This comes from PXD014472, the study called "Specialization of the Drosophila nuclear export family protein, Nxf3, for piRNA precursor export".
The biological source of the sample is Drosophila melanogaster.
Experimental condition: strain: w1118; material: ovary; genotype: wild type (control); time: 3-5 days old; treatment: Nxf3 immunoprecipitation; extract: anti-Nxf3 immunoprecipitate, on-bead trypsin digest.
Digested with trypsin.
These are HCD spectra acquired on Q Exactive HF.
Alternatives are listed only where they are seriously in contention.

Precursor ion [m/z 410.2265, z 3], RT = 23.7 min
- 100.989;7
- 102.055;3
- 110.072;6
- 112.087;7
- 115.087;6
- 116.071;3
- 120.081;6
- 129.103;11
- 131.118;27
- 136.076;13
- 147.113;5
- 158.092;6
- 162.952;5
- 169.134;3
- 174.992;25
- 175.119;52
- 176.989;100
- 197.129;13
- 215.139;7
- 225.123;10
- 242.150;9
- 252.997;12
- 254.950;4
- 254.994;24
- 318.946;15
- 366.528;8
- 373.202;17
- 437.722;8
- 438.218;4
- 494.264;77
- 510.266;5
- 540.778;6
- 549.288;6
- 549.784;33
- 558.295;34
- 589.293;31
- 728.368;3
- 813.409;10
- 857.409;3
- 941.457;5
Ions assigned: 175.12 y1; 589.29 y5; 373.20 y6++; 437.72 y7++; 494.26 y8++; 558.30 y9++; 242.15 b2; 158.09 y1-NH3; 728.37 y6-NH3; 857.41 y7-NH3; 549.29 y9-H2O++; 549.78 y9-NH3++; 225.12 b2-NH3; 102.06 imm. E; 112.09 imm. R-NH3
Rank 1: LQLERPTTDR (confidence 99%)
Modifications: none
Monoisotopic mass: 1227.6571 Da
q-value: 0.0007
Precursor neutral mass: 1227.658 Da
Residues the ladder does not order: P6-D9